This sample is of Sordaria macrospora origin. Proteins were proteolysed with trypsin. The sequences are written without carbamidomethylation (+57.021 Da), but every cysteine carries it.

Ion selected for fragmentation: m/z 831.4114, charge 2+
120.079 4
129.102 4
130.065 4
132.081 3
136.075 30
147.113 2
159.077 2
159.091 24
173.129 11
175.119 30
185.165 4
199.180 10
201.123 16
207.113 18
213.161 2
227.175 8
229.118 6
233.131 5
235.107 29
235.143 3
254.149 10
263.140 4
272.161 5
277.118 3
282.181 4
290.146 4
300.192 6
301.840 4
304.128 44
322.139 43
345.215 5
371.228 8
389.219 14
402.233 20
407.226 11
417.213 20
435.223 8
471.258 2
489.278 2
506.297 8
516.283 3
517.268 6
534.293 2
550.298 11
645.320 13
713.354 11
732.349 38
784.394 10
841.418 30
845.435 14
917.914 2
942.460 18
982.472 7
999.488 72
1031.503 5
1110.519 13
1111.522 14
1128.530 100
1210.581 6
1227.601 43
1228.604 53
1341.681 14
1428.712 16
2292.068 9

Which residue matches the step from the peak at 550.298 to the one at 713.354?
The spacing of 163.056 matches tyrosine (Y), whose residue mass is 163.063.

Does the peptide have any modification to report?
Yes, this peptide carries deamidation on N14.

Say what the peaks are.
y1 = 175.12, y2 = 290.15, y4 = 550.30, y5 = 713.35, y6 = 784.39, y7 = 841.42, y8 = 942.46, y9 = 999.49, y10 = 1128.53, y11 = 1227.60, b2 = 235.11, b3 = 322.14, b4 = 435.22, b5 = 534.29, y10-H2O = 1110.52, y11-NH3 = 1210.58, b3-H2O = 304.13, b4-H2O = 417.21, b5-H2O = 516.28, b6-H2O = 645.32, a2 = 207.11, a4 = 407.23, a5 = 506.30, internal AS = 159.08, internal SL-CO = 173.13, internal LV-CO = 185.17, internal SL = 201.12, internal LV = 213.16, internal VE = 229.12, internal ASL-H2O = 254.15, internal ASL = 272.16, internal SLV-H2O = 282.18, internal SLV = 300.19, internal ASLV = 371.23, Imm-F = 120.08, Imm-Y = 136.08, y10-H2O 13C = 1111.52, y11 13C = 1228.60

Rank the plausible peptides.
YASLVEGTGAYFLN[+0.9840]R - 0.99

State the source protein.
superoxide dismutase (SMACR_00396, A0A8S8ZVL3), residues 147 to 161.

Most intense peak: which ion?
Ion: y10. m/z: 1128.530. Corresponds to the last 10 residues (EGTGAYFLNR), charge 1+.